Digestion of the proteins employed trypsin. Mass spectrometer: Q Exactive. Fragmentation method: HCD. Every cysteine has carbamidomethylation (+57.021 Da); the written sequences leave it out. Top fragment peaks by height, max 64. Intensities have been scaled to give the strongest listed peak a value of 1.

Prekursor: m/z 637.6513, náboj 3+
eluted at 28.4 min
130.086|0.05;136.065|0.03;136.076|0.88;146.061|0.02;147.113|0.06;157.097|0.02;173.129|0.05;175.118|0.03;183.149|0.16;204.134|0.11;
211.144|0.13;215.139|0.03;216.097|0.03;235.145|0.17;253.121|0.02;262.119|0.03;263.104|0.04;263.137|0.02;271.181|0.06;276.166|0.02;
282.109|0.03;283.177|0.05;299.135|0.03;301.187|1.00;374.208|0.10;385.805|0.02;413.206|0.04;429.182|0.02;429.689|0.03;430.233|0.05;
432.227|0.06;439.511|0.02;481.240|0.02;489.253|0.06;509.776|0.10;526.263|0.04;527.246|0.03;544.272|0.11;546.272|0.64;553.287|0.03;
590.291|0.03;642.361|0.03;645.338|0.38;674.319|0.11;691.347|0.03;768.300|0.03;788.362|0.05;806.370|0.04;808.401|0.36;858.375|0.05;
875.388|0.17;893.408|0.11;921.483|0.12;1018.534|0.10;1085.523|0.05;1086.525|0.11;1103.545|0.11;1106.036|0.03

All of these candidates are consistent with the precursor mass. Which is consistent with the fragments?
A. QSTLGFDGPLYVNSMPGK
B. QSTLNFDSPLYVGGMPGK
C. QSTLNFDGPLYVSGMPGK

Option: B; peptide: QSTLNFDSPLYVGGMPGK. b and y ion matches: 8 for A, 19 for B and 11 for C.

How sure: very high, 99%
Peak labels:
130.086,y1-NH3
136.076,imm Y
147.113,y1
157.097,internal VG
183.149,internal PL-CO
204.134,y2
211.144,internal PL
215.139,internal TL
216.097,b2
235.145,internal YV-CO
262.119,internal NF
263.104,internal FD
263.137,internal YV
283.177,y3-H2O
299.135,b3-H2O
301.187,y3
374.208,internal PLY
413.206,b4-NH3
430.233,b4
432.227,y4
489.253,y5
509.776,y10^2+
526.263,b5-H2O
527.246,b5-NH3
544.272,b5
546.272,y6
553.287,y11^2+
645.338,y7
674.319,b6-NH3
691.347,b6
788.362,b7-H2O
806.370,b7
808.401,y8
875.388,b8-H2O
893.408,b8
921.483,y9
1018.534,y10
1085.523,b10-H2O
1086.525,b10-NH3
1103.545,b10